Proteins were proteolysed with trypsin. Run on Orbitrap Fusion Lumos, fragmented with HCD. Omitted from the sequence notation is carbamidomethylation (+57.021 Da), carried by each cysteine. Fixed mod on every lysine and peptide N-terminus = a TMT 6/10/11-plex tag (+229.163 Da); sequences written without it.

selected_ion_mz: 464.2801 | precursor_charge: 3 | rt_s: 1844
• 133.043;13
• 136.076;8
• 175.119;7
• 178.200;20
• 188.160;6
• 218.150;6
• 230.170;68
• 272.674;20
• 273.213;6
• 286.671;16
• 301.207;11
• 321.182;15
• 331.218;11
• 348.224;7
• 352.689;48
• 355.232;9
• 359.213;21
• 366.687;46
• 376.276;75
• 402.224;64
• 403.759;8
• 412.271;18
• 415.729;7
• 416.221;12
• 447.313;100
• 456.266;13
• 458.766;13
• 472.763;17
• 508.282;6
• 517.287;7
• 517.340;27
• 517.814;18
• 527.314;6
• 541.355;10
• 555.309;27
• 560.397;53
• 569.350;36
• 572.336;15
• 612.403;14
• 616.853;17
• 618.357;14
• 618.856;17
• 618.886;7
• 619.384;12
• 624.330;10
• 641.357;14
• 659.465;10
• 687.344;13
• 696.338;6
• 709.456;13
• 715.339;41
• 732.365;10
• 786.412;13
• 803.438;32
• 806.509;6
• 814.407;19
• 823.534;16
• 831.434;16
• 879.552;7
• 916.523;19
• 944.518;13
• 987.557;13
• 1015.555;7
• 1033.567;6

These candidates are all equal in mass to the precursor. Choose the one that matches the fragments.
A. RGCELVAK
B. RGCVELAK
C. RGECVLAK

It is C, RGECVLAK. Number of matched b and y ions: 9 for A, 9 for B and 14 for C.

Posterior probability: 0.99
Peak labels: 133.04 Imm-C(cam) | 230.17 whole tag | 286.67 b3^2+ | 366.69 b4^2+ | 376.28 y1 | 416.22 b5^2+ | 447.31 y2 | 472.76 b6^2+ | 508.28 b7^2+ | 555.31 b3-NH3 | 560.40 y3 | 572.34 b3 | 659.47 y4 | 715.34 b4-NH3 | 732.37 b4 | 803.44 a5 | 814.41 b5-NH3 | 831.43 b5 | 916.52 a6 | 944.52 b6 | 987.56 y7-H2O | 1015.56 b7